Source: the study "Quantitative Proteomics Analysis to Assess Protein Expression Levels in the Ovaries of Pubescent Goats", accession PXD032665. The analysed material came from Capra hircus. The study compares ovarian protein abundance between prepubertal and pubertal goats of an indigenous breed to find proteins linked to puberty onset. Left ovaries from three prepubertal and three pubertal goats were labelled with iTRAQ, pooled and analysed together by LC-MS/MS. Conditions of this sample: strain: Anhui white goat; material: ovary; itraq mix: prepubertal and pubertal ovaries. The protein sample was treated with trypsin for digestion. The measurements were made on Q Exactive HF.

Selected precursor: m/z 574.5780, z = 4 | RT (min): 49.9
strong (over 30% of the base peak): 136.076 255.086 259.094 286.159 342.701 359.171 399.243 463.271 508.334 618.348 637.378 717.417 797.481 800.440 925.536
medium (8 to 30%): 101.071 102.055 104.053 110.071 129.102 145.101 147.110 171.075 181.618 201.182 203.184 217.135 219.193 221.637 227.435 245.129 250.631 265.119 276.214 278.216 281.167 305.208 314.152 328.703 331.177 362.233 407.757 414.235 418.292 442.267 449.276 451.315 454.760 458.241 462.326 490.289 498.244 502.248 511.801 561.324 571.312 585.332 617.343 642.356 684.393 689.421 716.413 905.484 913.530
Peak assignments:
451.315 → y1 +K[+304.2054]
637.378 → y2 +E[+57.0215]
800.440 → y3 +Y
913.530 → y4 +L
442.267 → b1 +[+304.2054]-H
221.637 → b1(2+)
571.312 → b2 +E
286.159 → b2(2+)
684.393 → b3 +L
342.701 → b3(2+)
797.481 → b4 +L
399.243 → b4(2+)
925.536 → b5 +Q
463.271 → b5(2+)
511.801 → b6(2+) +P
585.332 → b7(2+) +F
642.356 → b8(2+) +N
454.760 → b5-NH3(2+)
245.129 → int. PF
359.171 → int. PFN
101.071 → Imm-Q
102.055 → Imm-E
110.071 → Imm-H
136.076 → Imm-Y
Peptide: [+304.2054]-HELLQPFNVLYE[+57.0215]K[+304.2054] (confidence 90%)
Calculated monoisotopic mass: 2294.2884 Da
Precursor error: -2.4 ppm
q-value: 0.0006
Taxon: Capra hircus
Precursor neutral mass: 2294.283 Da
Order not fixed by the main ion series: none